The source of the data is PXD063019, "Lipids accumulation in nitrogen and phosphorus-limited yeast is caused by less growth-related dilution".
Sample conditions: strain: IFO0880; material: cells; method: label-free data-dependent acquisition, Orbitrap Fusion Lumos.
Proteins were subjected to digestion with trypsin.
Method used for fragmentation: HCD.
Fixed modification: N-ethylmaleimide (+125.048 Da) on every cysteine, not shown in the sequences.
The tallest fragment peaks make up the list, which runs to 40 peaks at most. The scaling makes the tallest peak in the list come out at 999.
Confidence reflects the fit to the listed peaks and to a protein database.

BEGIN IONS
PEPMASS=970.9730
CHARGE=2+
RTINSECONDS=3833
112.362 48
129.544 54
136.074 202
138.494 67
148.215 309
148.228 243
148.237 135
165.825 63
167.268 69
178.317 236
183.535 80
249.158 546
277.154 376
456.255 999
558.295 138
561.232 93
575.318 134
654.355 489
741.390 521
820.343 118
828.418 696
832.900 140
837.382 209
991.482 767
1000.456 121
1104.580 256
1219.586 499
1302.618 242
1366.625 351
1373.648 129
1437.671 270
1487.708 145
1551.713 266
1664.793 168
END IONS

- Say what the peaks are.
  456.26,y4
654.36,y6
741.39,y7
828.42,y8
991.48,y9
1104.58,y10
1219.59,y11
1366.63,y12
1437.67,y13
1551.71,y14
1664.79,y15
832.90,y15^2
277.15,b2
575.32,b5
837.38,b7
1487.71,y14-CH4SO
558.30,b5-NH3
820.34,b7-NH3
249.16,a2
136.07,Imm-Y

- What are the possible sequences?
  YILNAM[+15.9949]DLYSSPTPPSR
Assignment confidence: secure, 99%

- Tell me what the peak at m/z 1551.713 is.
  That peak, m/z 1551.713, is y14: the last 14 residues (NAMDLYSSPTPPSR), charge 1+.

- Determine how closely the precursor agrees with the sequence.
  m/z (calc) = 970.9748; error = -1.8 ppm.